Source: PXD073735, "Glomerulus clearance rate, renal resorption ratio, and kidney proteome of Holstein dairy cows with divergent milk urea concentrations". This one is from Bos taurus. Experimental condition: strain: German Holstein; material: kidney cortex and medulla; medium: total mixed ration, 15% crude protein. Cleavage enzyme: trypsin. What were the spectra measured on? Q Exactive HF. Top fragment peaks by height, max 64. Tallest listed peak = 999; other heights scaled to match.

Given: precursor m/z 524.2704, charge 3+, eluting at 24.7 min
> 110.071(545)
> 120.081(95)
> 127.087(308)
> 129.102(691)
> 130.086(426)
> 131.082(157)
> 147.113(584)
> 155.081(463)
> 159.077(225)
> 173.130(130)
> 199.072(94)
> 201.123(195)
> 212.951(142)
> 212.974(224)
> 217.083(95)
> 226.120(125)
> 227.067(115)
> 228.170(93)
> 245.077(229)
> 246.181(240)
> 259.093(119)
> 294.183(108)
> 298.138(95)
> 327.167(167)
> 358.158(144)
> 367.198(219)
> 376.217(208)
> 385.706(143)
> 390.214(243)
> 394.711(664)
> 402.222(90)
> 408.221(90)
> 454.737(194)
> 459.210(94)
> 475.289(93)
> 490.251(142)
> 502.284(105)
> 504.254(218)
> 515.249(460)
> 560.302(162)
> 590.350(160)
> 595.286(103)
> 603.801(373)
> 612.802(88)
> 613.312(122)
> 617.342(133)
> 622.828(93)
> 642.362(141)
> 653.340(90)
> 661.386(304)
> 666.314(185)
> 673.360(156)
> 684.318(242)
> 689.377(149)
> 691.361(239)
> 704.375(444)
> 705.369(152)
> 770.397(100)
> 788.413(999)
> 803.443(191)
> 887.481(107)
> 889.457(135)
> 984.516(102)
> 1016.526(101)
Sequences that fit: {"GPATVEEVPSEAKEK": "99%"}
Elemental formula: C67H111N17O26
Monoisotopic mass: 1569.7886 Da
Explained intensity: 44%
Residues whose order the peaks leave open: G1-P2, V5-E6, S10-E11, A12-E14
Fragment annotation: 127.087 -> a2, 129.102 -> y1-H2O, 130.086 -> y1-NH3, 147.113 -> y1, 155.081 -> b2, 226.120 -> b3, 327.167 -> b4, 358.158 -> int(VEE), 385.706 -> y7-H2O++, 394.711 -> y7++, 408.221 -> b5-H2O, 459.210 -> int(TVEE), 475.289 -> y4, 622.828 -> y11++, 666.314 -> b7-H2O, 684.318 -> b7, 691.361 -> y6, 770.397 -> y7-H2O, 788.413 -> y7, 887.481 -> y8, 1016.526 -> y9